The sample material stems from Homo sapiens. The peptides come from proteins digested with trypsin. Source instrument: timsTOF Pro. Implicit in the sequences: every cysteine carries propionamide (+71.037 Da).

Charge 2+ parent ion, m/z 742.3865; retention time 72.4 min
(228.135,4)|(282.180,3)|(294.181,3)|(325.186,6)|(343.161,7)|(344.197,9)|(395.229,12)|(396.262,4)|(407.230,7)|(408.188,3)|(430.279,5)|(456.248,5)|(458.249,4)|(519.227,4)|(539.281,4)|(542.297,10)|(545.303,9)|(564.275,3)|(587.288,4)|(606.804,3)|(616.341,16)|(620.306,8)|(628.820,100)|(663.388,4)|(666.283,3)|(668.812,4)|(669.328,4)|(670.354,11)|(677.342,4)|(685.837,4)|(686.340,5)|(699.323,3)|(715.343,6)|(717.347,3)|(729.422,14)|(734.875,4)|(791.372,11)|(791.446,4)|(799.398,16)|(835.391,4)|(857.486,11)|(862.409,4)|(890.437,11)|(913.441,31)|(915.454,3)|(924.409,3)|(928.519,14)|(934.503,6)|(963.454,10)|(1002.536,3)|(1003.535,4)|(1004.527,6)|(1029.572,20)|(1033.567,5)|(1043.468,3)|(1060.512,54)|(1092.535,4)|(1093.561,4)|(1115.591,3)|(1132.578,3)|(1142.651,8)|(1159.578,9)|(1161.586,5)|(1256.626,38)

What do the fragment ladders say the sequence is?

The precursor at m/z 742.3865 with charge 2+ has a neutral mass of 1482.758 Da.

y ions in order from the C-terminus, measured from water plus a proton (19.018):
y2 294.181: +275.163 = tentatively F + K, order unknown
y3 395.229: +101.048 = T
y4 542.297: +147.068 = F
y5 670.354: +128.057 = Q
y6 799.398: +129.044 = E
y7 913.441: +114.043 = N
y8 1060.512: +147.071 = F
y9 1159.578: +99.066 = V
y10 1256.626: +97.048 = P
From the end of the y ladder to the whole peptide (MH+): 227.14 = tentatively A + R, or L/I + N, or Q + V, order unknown

Stepping through the b ions from the N-terminus, beginning from a proton (1.007):
b2 228.135: +227.128 = tentatively A + R, or L/I + N, or Q + V, order unknown
b3 325.186: +97.051 = P

Putting the steps together: <gap 227.128>PVFNEQFT<gap 275.163>. This is not a full sequence.

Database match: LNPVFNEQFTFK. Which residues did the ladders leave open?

227.128: LN, 227.127 by calculation
275.163: FK, 275.163 by calculation
Calculated mass 1482.751 Da; observed 1482.758 Da.

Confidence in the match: almost certain
Peaks accounted for:
228.135	b2
294.181	y2
325.186	b3
344.197	PVF internal
395.229	y3
407.230	b4-NH3
542.297	y4
620.306	y10-NH3 2+
628.820	y10 2+
670.354	y5
685.837	y11 2+
686.340	y11 2+ isotope
715.343	PVFNEQ internal
799.398	y6
913.441	y7
1060.512	y8
1159.578	y9
1256.626	y10